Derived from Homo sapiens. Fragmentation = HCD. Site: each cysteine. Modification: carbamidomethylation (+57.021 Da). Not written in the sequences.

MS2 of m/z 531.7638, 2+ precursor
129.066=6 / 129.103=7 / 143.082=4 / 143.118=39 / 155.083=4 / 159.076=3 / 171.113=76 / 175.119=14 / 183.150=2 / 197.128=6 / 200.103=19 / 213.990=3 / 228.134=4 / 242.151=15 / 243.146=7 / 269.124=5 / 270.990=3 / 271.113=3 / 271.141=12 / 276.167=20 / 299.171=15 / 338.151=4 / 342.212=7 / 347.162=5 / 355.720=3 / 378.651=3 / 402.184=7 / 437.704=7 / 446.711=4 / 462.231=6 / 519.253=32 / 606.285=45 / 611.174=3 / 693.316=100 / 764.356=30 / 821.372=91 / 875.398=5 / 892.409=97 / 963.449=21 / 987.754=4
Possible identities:
1) VAAGASSGGETR, high
Modifications: none
Formula: C41H71N15O18
Share of listed intensity explained: 90%
Source protein: Tumor necrosis factor receptor superfamily member 19L (RELT, Q969Z4)
Location: 134-145
Organism: Homo sapiens
Observed mass: 1061.513 Da
Order taken from the database: G9-E10
Marked peaks: 693.316 is y7, 892.409 is y10, 821.372 is y9, 171.113 is b2, 606.285 is y6, 143.118 is a2, 519.253 is y5, 764.356 is y8, 963.449 is y11, 276.167 is y2, 200.103 is internal-AAG, 299.171 is b4, 242.151 is b3, 175.119 is y1, 271.141 is internal-AAGA, 402.184 is y9-H2O++, 437.704 is y10-H2O++, 129.066 is internal-AG, 462.231 is y4, 347.162 is y7++, 446.711 is y10++, 143.082 is internal-AA, 159.076 is internal-AS